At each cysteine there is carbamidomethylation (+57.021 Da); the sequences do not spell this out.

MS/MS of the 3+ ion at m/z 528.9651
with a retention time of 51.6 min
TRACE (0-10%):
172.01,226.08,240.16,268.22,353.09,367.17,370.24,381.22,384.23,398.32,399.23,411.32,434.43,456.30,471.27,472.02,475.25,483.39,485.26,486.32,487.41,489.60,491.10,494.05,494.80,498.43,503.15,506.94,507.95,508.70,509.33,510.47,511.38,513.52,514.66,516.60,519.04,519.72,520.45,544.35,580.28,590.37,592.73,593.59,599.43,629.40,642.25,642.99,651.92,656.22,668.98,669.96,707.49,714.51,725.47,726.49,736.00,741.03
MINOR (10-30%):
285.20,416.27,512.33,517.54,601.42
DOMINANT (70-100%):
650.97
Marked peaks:
ion	m/z
y5	475.25
y7++	381.22
y9++	494.80
y10++	544.35
y11++	601.42
y12++	650.97
y13++	707.49
y14++	736.00
b3	285.20
Peptide call: NGIVNVRAK[+43.0058]DLGTGK, 80%

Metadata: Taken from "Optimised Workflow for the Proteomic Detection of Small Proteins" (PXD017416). The biological source of the sample is Bacillus subtilis subsp. subtilis str. 168. Conditions of this sample: strain: 168 trp+; material: cells; extract: Lys-C digest; method: LTQ Orbitrap Elite, CID. Precursor fragmentation: CID. Fragment m/z values are accurate only to about 0.5.